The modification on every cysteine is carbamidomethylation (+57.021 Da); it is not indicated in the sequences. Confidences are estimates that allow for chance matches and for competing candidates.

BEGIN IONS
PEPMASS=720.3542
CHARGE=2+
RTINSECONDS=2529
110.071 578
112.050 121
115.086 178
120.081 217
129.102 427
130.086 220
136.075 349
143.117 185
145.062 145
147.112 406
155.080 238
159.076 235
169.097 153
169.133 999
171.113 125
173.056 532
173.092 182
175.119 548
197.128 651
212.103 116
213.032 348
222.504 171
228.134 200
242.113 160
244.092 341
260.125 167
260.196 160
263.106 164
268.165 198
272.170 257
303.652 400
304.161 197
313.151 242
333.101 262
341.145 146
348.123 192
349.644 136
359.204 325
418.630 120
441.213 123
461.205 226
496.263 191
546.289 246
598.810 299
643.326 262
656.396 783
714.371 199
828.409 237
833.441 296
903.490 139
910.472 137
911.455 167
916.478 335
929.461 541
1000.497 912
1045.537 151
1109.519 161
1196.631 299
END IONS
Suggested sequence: DGAPVATNAFHSPR [99%]
Calculated monoisotopic mass: 1438.6953 Da | Share of listed intensity explained: 40% | Backbone bonds with an ion: 12 of 13 | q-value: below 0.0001 | Protein match: GPI-anchor transamidase component PIGS (PIGS, Q96S52) | Taxon: Homo sapiens | Neutral mass: 1438.694 Da | Stretches of unproven order: D1-G2
Ions assigned:
y1+: 175.119
y2+: 272.170
y3+: 359.204
y4+: 496.263
y5+: 643.326
y6+: 714.371
y7+: 828.409
y8+: 929.461
y9+: 1000.497
y11+: 1196.631
y11++: 598.810
b2+: 173.056
b3+: 244.092
b4+: 341.145
y8-H2O+: 911.455
a2+: 145.062
a4+: 313.151
internal APV: 268.165
immonium H: 110.071
immonium F: 120.081

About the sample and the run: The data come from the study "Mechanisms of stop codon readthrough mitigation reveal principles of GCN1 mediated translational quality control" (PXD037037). The study's record names Caenorhabditis elegans and Homo sapiens. Protease used: trypsin. How were the spectra acquired? On Q Exactive HF, using HCD.